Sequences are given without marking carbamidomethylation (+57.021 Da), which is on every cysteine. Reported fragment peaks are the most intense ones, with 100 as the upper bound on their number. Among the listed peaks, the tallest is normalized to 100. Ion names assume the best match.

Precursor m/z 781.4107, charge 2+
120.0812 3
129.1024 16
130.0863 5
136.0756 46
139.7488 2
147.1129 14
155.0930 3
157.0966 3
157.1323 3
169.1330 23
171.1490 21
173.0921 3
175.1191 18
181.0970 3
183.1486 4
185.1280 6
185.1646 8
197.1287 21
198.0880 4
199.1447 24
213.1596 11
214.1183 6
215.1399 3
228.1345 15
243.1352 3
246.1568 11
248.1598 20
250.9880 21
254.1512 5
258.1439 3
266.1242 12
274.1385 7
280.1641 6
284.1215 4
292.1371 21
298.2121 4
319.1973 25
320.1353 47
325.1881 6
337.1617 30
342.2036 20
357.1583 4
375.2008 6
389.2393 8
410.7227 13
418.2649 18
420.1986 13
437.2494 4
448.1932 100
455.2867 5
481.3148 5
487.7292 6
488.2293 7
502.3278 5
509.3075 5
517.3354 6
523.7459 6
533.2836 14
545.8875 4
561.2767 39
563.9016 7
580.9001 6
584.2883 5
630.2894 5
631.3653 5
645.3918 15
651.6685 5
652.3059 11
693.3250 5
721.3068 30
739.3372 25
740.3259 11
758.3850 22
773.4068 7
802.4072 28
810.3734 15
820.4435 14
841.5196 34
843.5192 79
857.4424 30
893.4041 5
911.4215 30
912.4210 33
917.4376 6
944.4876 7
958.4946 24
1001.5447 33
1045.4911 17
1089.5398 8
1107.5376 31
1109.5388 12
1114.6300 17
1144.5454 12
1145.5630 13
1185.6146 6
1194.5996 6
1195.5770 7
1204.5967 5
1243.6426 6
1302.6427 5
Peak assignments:
129.10 y1-H2O
130.09 y1-NH3
147.11 y1
228.13 internal VGA
248.16 y2
254.15 internal PVG
292.14 a3
319.20 y3
320.14 b3
325.19 internal PVGA
337.16 internal AHQ
357.16 internal CPV
418.26 y4
420.20 a4
448.19 b4
487.73 b9^2
517.34 y5
533.28 a5
561.28 b5
645.39 y7
721.31 b6
841.52 y9
917.44 b8
1001.54 y10
1045.49 b10
1114.63 y11
1144.55 b11
1145.56 b11+i
Interpretation: [-17.0265]-QAHQICPVGAVVATK
Conf.: 99%
PTMs: cyclisation to pyroglutamate on the N-terminus | Chemical formula: C68H112N20O20S | Calculated monoisotopic mass: 1560.8082 Da | Error: -0.9 ppm | Share of listed intensity explained: 41% | Bond coverage: 11 of 14 | Organism: Mycobacterium tuberculosis | Order not shown by the fragments: Q1-H3, P7-V8
Further peaks fit a co-eluting peptide: VVHTTGYVYQSPVTASYNEAR [z=3] - y1 175.12, b2 199.14, y2 246.16, y3 375.20, b4 437.25, y5 652.31, y6 739.34, b7 758.39, y7 810.37, b8 857.44, y8 911.42, y10 1107.54

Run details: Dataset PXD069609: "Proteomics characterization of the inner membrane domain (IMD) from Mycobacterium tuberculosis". This sample is of Mycobacterium tuberculosis TBR27 origin. Sample conditions: material: inner membrane domain fraction; medium: Middlebrook 7H9 with OADC. The digesting enzyme was trypsin. Instrument: Q Exactive.